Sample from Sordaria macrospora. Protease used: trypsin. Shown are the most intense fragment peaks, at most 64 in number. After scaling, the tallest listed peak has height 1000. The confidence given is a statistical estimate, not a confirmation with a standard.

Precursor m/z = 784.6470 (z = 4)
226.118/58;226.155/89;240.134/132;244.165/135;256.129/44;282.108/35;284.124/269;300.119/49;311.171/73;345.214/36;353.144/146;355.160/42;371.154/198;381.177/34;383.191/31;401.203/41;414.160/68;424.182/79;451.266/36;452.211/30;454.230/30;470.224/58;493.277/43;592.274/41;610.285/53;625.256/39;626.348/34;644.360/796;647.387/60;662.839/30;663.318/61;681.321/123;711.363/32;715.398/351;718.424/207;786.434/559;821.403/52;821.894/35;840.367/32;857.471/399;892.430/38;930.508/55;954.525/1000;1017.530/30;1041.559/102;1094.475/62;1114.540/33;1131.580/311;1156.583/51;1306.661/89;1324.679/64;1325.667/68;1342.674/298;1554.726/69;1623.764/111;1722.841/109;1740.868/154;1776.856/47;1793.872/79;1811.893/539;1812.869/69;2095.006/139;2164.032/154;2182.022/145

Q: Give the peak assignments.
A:
y2 +PK	244.17
y3 +T	345.21
y6 +PTT	644.36
y7 +A	715.40
y8 +A	786.43
y9 +A	857.47
y10 +P	954.53
y11 +S	1041.56
y12 +D	1156.58
y14 +PA	1324.68
y14(2+)	662.84
b2 +PK	226.16
b4 +PQ	451.27
b6 +PV	647.39
b7 +A	718.42
b9 +PD	930.51
b10 +S	1017.53
b11 +N	1131.58
b13 +PN	1342.67
b16(2+) +PDS	821.40
b17 +V	1740.87
b18 +A	1811.89
b21 +PAD	2095.01
b22 +S	2182.02
y6-H2O	626.35
y14-H2O	1306.66
y19-NH3	1776.86
b14-H2O(2+)	711.36
b16-H2O	1623.76
b17-H2O	1722.84
b22-H2O	2164.03
internal-PQ	226.12
internal-APA	240.13
internal-SPA	256.13
internal-PDS-H2O	282.11
internal-APD	284.12
internal-PDS	300.12
internal-PAAA	311.17
internal-APAD	355.16
internal-APDS	371.15
internal-VAPD	383.19
internal-PTTT	401.20
internal-PDSN	414.16
internal-PNPD	424.18
internal-PDSVA	470.22
internal-PQPVA	493.28
internal-PNPDSV	610.29
internal-PDSNPN	625.26

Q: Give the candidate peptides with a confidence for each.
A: PKPQPVAPDSNPNPDSVAPADSPAAAPTTTPK (near certain, 99%)

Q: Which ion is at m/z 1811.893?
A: The peak at m/z 1811.893 is assigned to b18, which represents the first 18 residues (PKPQPVAPDSNPNPDSVA), charge 1+.